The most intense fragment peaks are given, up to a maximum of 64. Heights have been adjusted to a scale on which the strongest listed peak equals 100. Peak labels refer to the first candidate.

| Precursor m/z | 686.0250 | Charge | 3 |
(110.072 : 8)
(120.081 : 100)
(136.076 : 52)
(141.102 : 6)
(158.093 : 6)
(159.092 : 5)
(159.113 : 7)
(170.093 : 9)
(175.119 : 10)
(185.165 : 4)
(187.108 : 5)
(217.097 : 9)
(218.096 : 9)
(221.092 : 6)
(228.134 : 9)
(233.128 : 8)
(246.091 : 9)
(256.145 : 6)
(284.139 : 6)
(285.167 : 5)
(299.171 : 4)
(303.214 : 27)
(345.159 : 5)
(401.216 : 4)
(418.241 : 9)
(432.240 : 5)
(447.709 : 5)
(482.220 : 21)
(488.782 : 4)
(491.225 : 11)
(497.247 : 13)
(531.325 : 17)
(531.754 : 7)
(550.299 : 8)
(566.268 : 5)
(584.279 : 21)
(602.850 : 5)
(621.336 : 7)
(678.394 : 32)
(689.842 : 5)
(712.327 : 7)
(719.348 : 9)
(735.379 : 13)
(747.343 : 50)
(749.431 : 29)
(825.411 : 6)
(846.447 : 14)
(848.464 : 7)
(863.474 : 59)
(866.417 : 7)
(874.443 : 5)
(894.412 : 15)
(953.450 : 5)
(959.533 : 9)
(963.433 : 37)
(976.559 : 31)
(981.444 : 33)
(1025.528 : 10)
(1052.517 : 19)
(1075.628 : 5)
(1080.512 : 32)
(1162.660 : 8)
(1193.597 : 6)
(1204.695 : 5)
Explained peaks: 303.214 y2 +RK; 418.241 y3 +D; 531.325 y4 +I; 678.394 y5 +F; 749.431 y6 +A; 863.474 y7 +N; 432.240 y7++; 976.559 y8 +L; 488.782 y8++; 1075.628 y9 +V; 1162.660 y10 +S; 285.167 b2 +RQ; 497.247 b4 +PD; 584.279 b5 +S; 747.343 b6 +Y; 894.412 b7 +F; 447.709 b7++; 981.444 b8 +S; 491.225 b8++; 1080.512 b9 +V; 1193.597 b10 +L; 689.842 b12++ +NA; 401.216 y3-NH3; 846.447 y7-NH3; 959.533 y8-NH3; 566.268 b5-H2O; 963.433 b8-H2O; 482.220 b8-H2O++; 531.754 b9-H2O++; 719.348 a6; 866.417 a7; 953.450 a8; 1052.517 a9; 159.113 internal SV-CO; 187.108 internal SV; 228.134 internal LN; 299.171 internal LNA; 120.081 imm. F; 136.076 imm. Y
Peptide call: RQPDSYFSVLNAFIDRK
Conf.: 99%
Precursor error: -0.3 ppm
Share of listed intensity explained: 81%
Neutral mass: 2055.053 Da
Order not fixed by the main ion series: R1-Q2, P3-D4, R16-K17

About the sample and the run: The sample was obtained from Homo sapiens. The sample: strain: HEK293; material: cells; method: SILAC labelling; fraction: 13. Protease used: trypsin. MS/MS fragmentation: HCD.